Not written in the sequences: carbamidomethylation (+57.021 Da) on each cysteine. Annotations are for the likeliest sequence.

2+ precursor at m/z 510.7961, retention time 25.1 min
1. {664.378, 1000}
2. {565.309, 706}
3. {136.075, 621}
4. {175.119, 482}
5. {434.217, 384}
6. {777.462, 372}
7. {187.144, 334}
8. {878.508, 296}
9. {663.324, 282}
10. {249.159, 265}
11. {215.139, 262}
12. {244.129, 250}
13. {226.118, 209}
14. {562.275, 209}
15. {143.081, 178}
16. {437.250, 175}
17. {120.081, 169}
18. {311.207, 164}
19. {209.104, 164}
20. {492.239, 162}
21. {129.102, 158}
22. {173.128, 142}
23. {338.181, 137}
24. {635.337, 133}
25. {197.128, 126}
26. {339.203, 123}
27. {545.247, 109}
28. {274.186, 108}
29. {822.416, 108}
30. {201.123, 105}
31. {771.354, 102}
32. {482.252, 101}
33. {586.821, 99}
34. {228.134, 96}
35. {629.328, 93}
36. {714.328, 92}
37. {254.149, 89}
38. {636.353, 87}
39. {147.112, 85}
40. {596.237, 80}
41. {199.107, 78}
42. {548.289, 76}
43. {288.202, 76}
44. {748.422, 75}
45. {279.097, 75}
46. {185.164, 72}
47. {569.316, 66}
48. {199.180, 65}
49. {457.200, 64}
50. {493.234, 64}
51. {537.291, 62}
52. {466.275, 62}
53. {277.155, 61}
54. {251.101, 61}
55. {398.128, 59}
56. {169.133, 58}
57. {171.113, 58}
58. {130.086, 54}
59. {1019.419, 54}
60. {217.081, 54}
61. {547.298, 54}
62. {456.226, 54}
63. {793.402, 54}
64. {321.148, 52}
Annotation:
136.075: imm(Y)
143.081: b2
175.119: y1
187.144: int(TL-CO)
197.128: int(TL-H2O)
215.139: int(TL)
226.118: b3-H2O
228.134: int(VQ)
244.129: b3
338.181: y2
339.203: b4-H2O
437.250: y3
466.275: y8-H2O++
547.298: y4-H2O
565.309: y4
664.378: y5
777.462: y6
878.508: y7
Leading candidate: AATLVQVYR
Confidence: 0.99
Other candidates: n/a
Mods: none; Molecular formula: C46H77N13O13; Theoretical neutral mass: 1019.5764 Da; Backbone bonds with an ion: 7 of 8; From protein: Uncharacterized protein (Q9FMR8); Position in protein: 285-293; Measured neutral mass: 1019.578 Da; Order not fixed by the main ion series: none

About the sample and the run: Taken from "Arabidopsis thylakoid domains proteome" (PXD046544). The sample derives from Arabidopsis thaliana. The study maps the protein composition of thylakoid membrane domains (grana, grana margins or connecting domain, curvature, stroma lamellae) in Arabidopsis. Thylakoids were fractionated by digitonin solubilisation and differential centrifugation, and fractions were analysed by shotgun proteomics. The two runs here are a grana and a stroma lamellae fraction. Sample details: strain: Col-0; genotype: wild type; material: thylakoid stroma lamellae fraction. Cleavage enzyme: trypsin. The peptide ions were fragmented by HCD; the mass spectrometer was Q Exactive.